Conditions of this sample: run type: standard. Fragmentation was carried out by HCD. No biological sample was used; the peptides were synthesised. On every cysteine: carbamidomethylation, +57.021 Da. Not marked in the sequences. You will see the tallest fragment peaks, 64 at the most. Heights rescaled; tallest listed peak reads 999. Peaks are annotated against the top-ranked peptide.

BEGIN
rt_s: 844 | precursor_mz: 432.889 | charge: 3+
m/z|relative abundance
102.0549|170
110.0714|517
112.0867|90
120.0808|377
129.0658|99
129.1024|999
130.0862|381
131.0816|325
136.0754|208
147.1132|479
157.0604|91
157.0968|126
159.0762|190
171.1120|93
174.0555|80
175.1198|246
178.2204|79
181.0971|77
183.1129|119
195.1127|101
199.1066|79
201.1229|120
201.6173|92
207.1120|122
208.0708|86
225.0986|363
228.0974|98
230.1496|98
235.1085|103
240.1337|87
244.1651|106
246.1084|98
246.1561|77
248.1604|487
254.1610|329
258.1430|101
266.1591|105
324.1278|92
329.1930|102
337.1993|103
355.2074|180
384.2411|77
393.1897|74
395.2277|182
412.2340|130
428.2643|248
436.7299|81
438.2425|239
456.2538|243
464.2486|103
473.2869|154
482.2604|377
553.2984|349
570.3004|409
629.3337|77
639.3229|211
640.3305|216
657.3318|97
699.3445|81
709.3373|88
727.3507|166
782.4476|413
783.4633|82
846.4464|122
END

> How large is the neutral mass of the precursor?
Taking the proton mass 1.00728 off the m/z and then multiplying by 3 gives 1295.645 Da.

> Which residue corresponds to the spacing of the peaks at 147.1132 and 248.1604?
That is a gap of 101.0472, so it matches threonine (T) (residue mass 101.0477).

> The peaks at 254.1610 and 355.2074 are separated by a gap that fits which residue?
That is a gap of 101.0464, so it matches threonine (T) (residue mass 101.0477).

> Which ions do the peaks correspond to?
y1 +K = 147.1132, y2 +T = 248.1604, y3 +F = 395.2277, y4 +S = 482.2604, y5 +A = 553.2984, y6 +S = 640.3305, b2 +RP = 254.1610, b3 +T = 355.2074, b4 +T = 456.2538, b5 +N = 570.3004, b6 +S = 657.3318, y1-H2O = 129.1024, y1-NH3 = 130.0862, y2-H2O = 230.1496, y4-H2O = 464.2486, b3-H2O = 337.1993, b4-H2O = 438.2425, b6-H2O = 639.3229, a4 = 428.2643, a6 = 629.3337, internal-SA-CO = 131.0816, internal-SA = 159.0762, internal-PT-CO = 171.1120, internal-PT-H2O = 181.0971, internal-PT = 199.1066, internal-SF-CO = 207.1120, internal-SSA-H2O = 228.0974, internal-SF = 235.1085, internal-SSA = 246.1084, imm R-NH3 = 112.0867, imm F = 120.0808

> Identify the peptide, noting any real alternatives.
RPTTNSSASFTK - high, 99%